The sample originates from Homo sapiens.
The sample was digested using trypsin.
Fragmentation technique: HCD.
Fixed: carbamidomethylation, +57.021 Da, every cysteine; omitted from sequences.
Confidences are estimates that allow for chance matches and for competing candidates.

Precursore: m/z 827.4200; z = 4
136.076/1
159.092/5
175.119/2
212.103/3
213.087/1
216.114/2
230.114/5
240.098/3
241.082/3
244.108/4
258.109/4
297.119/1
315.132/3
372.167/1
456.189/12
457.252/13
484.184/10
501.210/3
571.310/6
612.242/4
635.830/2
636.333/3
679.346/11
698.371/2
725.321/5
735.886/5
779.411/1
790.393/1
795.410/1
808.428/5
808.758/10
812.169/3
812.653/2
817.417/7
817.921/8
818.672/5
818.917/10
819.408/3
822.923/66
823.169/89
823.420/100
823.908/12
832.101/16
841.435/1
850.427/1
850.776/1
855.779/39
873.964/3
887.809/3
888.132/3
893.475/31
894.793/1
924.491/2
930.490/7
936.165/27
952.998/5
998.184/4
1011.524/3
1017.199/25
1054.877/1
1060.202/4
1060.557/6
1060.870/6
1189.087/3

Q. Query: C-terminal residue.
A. R = arginine.

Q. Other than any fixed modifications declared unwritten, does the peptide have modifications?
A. The answer is no.

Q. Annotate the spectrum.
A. 175.119 [y1 +R], 457.252 [y8^2+], 571.310 [y10^2+ +VE], 635.830 [y11^2+ +E], 679.346 [y12^2+ +S], 735.886 [y13^2+ +L], 817.417 [y14^2+ +Y], 873.964 [y15^2+ +L], 924.491 [y16^2+ +T], 952.998 [y17^2+ +G], 779.411 [y20^3+ +RFQ], 808.428 [y21^3+ +S], 832.101 [y22^3+ +A], 855.779 [y23^3+ +A], 893.475 [y24^3+ +L], 936.165 [y25^3+ +Q], 998.184 [y26^3+ +W], 1017.199 [y27^3+ +G], 1060.202 [y28^3+ +E], 795.410 [y28^4+], 258.109 [b2 +QE], 315.132 [b3 +G], 501.210 [b4 +W], 698.371 [y6-17], 240.098 [b2-18], 241.082 [b2-17], 297.119 [b3-18], 484.184 [b4-17], 612.242 [b5-17], 725.321 [b6-17], 1189.087 [b21-17^2+], 230.114 [a2], 822.923 [prec-18^4+], 823.169 [prec-17^4+], 212.103 [internal-PN], 216.114 [internal-GW-28], 244.108 [internal-GW], 372.167 [internal-GWQ], 136.076 [imm(Y)], 159.092 [imm(W)], 636.333 [y11^2+ M+1], 808.758 [y21^3+ M+1], 817.921 [y14^2+ M+1], 823.420 [prec-17^4+ M+1]

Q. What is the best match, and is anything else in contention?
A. QEGWQLAASRFQGTLYLSEVETPNARAQR (confidence 99%)